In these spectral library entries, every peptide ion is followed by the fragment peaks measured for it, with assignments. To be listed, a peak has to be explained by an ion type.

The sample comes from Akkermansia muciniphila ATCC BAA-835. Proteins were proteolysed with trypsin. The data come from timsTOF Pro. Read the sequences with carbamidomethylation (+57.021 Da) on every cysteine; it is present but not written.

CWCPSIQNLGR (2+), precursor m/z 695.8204
319.122; 0.40 = a_2
329.105; 0.03 = b_2-18
345.223; 0.02 = y_3
347.117; 0.27 = b_2
459.267; 0.09 = y_4
479.153; 0.12 = a_3
507.144; 0.52 = b_3
514.257; 0.05 = y_9-17(2+)
587.324; 0.16 = y_5
615.803; 0.02 = y_10(2+)
700.409; 0.04 = y_6
786.308; 0.02 = b_6-18
787.439; 0.11 = y_7
804.315; 0.03 = b_6
867.465; 0.03 = y_8-17
884.494; 0.06 = y_8
1044.526; 0.61 = y_9
1390.631; 1.00 = precursor
Probability: 99%